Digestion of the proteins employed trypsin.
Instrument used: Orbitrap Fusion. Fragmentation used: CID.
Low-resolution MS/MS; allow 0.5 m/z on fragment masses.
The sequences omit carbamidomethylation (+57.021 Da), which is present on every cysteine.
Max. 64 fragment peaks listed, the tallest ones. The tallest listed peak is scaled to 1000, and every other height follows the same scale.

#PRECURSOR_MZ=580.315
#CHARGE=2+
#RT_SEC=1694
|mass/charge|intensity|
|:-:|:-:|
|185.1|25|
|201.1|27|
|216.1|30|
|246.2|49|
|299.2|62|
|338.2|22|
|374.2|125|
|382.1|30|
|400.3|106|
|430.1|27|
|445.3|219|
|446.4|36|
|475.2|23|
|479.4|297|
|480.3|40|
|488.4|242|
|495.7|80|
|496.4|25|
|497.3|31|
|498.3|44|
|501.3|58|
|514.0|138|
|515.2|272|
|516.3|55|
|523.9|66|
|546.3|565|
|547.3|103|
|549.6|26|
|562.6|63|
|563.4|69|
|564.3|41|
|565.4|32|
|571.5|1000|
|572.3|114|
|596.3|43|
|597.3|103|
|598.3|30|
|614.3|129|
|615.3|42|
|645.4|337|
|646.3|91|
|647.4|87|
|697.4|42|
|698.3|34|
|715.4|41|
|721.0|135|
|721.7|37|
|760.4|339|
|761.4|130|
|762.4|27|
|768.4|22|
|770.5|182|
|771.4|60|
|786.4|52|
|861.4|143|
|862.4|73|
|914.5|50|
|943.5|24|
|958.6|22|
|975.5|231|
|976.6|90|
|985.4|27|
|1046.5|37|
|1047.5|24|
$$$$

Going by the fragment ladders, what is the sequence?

The precursor, m/z 580.315 with charge state 2+, has neutral mass 1158.615 Da.

y ladder as read from the C-terminus, with water plus a proton (19.018) as the base:
y2 246.2: +227.2 = tentatively A + R, or K/Q + V, or L/I + N, order unknown
y3 374.2: +128.0 = K/Q
y4 445.3: +71.1 = A
y5 546.3: +101.0 = T
y6 645.4: +99.1 = V
y7 760.4: +115.0 = D
y8 861.4: +101.0 = T
y9 975.5: +114.1 = N
y10 1046.5: +71.0 = A
Difference between MH+ and the last y ion: 113.1 = L/I

b-ion series, N-terminus onward, starting at 1.007 (a proton):
b2 185.1: +184.1 = tentatively A + L/I, or P + S, order unknown
b3 299.2: +114.1 = N
b4 400.3: +101.1 = T
b5 515.2: +114.9 = D
b6 614.3: +99.1 = V
b7 715.4: +101.1 = T
b8 786.4: +71.0 = A
b9 914.5: +128.1 = K/Q
Step from the last b ion to MH+ less water: 227.1 = tentatively A + R, or K/Q + V, or L/I + N, order unknown

Result: LANTDVTA(K/Q)<227.2>, incomplete where a mass is shown. Each L may be isoleucine.

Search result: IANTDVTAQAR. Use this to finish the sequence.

AR accounts for the 227.2 gap (calc. 227.138).
Its calculated mass is 1158.599 Da, and the precursor gives 1158.615.

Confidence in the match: 99%
Fragment ions: 571.5 parent-H2O²⁺, 546.3 y5, 760.4 y7, 645.4 y6, 479.4 y9-H2O²⁺, 515.2 b5, 488.4 y9²⁺, 975.5 y9, 445.3 y4, 861.4 y8, 761.4 y7 isotope, 614.3 b6, 374.2 y3, 400.3 b4, 597.3 b6-NH3, 547.3 y5 isotope, 646.3 y6 isotope, 976.6 y9 isotope, 862.4 y8 isotope, 523.9 y10²⁺, 299.2 b3, 516.3 b5 isotope, 786.4 b8, 914.5 b9, 246.2 y2, 498.3 b5-NH3, 596.3 b6-H2O, 697.4 b7-H2O, 615.3 b6 isotope, 715.4 b7, 1046.5 y10, 446.4 y4 isotope, 497.3 b5-H2O, 598.3 b6-NH3 isotope, 185.1 b2, 1047.5 y10 isotope, 958.6 y9-NH3, 768.4 b8-H2O